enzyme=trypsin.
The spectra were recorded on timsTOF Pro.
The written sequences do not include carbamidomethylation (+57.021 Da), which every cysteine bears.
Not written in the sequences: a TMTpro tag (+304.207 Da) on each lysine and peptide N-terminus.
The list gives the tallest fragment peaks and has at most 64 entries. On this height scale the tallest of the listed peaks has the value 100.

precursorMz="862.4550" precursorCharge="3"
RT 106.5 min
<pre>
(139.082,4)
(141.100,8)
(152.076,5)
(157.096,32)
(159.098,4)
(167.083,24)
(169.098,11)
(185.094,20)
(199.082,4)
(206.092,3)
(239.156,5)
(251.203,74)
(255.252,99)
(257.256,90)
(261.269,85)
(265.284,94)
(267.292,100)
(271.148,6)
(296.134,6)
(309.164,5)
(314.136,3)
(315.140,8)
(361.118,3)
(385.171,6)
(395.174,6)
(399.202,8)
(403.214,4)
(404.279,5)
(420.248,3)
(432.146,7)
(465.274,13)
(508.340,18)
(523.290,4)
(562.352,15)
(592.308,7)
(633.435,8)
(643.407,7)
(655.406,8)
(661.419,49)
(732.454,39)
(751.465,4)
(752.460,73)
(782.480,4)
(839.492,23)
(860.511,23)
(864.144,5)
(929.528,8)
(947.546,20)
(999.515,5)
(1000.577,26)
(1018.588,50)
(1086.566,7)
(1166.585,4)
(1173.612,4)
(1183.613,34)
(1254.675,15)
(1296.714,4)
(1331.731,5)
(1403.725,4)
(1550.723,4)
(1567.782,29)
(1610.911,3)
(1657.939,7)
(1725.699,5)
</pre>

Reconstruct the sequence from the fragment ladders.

The neutral mass calculated from the precursor m/z 862.4550 and charge 3+ is 2584.343 Da.

y ions in order from the C-terminus, measured from water plus a proton (19.018):
y2 508.340: +489.322 = a gap (could be G + K(+304.21), in either order)
y3 655.406: +147.066 = F
y4 752.460: +97.054 = P
y5 839.492: +87.032 = S
y6 999.515: +160.023 = C(+57.02)
y7 1086.566: +87.051 = S
y8 1183.613: +97.047 = P
y ion 1567.782: +384.169 = an unassigned stretch
Last y -> MH+ (whole peptide): 1017.57 = an unassigned stretch

b ions: N-terminus first, starting mass one proton (1.007):
b1 404.279: +403.272 = V with the terminal +304.21
b3 562.352: +158.073 = a gap (could be A + S, or G + T, in either order)
b4 661.419: +99.067 = V
b5 732.454: +71.035 = A
b6 860.511: +128.057 = Q
b7 947.546: +87.035 = S
b8 1018.588: +71.042 = A
b ion 1331.731: +313.143 = an unassigned stretch

Across the two ladders, b 1331.731 to the complement of y 1183.613: 71.01 = A

So far the sequence reads V<158.073>VAQSA<313.143>APSCSPF<489.322>, with masses in place of the unread parts.

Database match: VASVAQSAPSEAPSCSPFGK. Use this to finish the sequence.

Gap 158.073 -> AS (158.069)
Gap 313.143 -> PSE (313.127)
Gap 489.322 -> GK(+304.21) (489.324)
Whole peptide: calculated 2584.345 Da, measured 2584.343.

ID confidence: 99%
What each peak is:
  508.340 y2
  655.406 y3
  752.460 y4
  839.492 y5
  420.248 y5++
  999.515 y6
  1086.566 y7
  1183.613 y8
  592.308 y8++
  1567.782 y12
  404.279 b1
  562.352 b3
  661.419 b4
  732.454 b5
  860.511 b6
  947.546 b7
  1018.588 b8
  1331.731 b11
  1166.585 y8-NH3
  1550.723 y12-NH3
  643.407 b4-H2O
  929.528 b7-H2O
  1000.577 b8-H2O
  314.136 internal PSE
  385.171 internal APSE